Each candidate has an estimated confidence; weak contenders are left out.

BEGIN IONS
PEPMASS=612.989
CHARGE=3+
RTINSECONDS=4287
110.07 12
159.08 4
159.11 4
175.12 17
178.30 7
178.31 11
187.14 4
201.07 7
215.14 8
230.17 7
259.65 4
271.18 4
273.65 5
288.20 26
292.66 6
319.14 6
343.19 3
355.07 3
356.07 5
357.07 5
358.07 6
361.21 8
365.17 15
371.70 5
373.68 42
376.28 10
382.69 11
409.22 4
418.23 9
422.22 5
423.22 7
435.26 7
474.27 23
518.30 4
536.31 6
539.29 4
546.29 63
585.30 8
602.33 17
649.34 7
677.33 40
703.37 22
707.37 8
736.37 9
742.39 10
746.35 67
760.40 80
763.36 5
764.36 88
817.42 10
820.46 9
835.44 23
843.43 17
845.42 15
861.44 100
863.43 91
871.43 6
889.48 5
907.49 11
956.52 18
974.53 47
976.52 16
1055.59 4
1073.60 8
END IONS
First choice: [TMT6plex]-MGQMSVLTGTQGEIR, confident, 99%
Chemical formula: C73[13C]4H134N21[15N]O25S2 | Matched intensity: 79% | Bonds covered: 13 of 14 | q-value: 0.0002 | Observed mass: 1835.945 Da | Stretches of unproven order: G12-E13
Explained peaks: 159.08 -> TG internal; 175.12 -> y1; 187.14 -> LT-CO internal; 215.14 -> LT internal; 230.17 -> whole tag; 271.18 -> y2-NH3; 288.20 -> y2; 292.66 -> y5-H2O++; 343.19 -> y6-H2O++; 361.21 -> b1; 371.70 -> y7-H2O++; 418.23 -> b2; 422.22 -> y8-H2O++; 474.27 -> y4; 518.30 -> a3; 546.29 -> b3; 585.30 -> y5-NH3; 602.33 -> y5; 649.34 -> a4; 677.33 -> b4; 703.37 -> y6; 736.37 -> a5; 742.39 -> y7-H2O; 746.35 -> b5-H2O; 760.40 -> y7; 764.36 -> b5; 835.44 -> a6; 843.43 -> y8-H2O; 845.42 -> b6-H2O; 861.44 -> y8; 863.43 -> b6; 956.52 -> y9-H2O; 974.53 -> y9; 976.52 -> b7; 1055.59 -> y10-H2O; 1073.60 -> y10

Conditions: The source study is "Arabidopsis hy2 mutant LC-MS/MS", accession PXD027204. The sample under study is from Arabidopsis thaliana. The peptides result from digestion with trypsin. Precursors were fragmented using HCD; instrument: Orbitrap Fusion Lumos.